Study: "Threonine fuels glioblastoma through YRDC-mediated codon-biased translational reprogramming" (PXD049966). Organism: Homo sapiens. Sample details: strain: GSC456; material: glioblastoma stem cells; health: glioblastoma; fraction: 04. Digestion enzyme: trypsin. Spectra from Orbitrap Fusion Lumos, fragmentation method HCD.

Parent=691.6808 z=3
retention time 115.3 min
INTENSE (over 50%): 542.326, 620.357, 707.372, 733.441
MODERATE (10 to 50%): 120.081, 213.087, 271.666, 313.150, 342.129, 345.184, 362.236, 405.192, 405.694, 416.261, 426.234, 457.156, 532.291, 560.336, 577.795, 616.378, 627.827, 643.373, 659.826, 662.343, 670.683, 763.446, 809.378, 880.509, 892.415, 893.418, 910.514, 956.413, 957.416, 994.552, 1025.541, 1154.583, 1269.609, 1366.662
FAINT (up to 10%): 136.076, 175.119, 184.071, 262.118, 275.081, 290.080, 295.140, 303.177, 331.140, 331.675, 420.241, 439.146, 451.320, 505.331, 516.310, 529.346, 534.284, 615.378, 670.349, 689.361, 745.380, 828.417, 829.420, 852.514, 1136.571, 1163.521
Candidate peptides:
* [+304.2071]-GPTM[+15.9949]PDEDFFSLIQR [99%]
Modified residues: a TMTpro tag on the N-terminus and oxidation on M4 | Elemental formula: C86[13C]7H142N20[15N]2O29S | Precursor mass error: -0.2 ppm | Matched intensity: 48% | Cleavages seen: 13 of 14 | Source protein: G-protein-signaling modulator 1 (GPSM1, Q86YR5) | Location: 625-639
Fragment ions:
ion	m/z
imm(F)	120.081
y1	175.119
internal-PD	213.087
y2	303.177
internal-PDE	342.129
b1	362.236
y3	416.261
internal-PDED	457.156
y4	529.346
b3-H2O	542.326
b3	560.336
y9^2+	577.795
y5	616.378
b4-CH4SO	643.373
precursor-CH4SO^3+	670.349
precursor-CH4SO^3+ 13C	670.683
b4-H2O	689.361
b4	707.372
y6	763.446
y7	910.514
y8	1025.541
y9-H2O	1136.571
y9	1154.583
b8	1163.521
y10	1269.609
y11	1366.662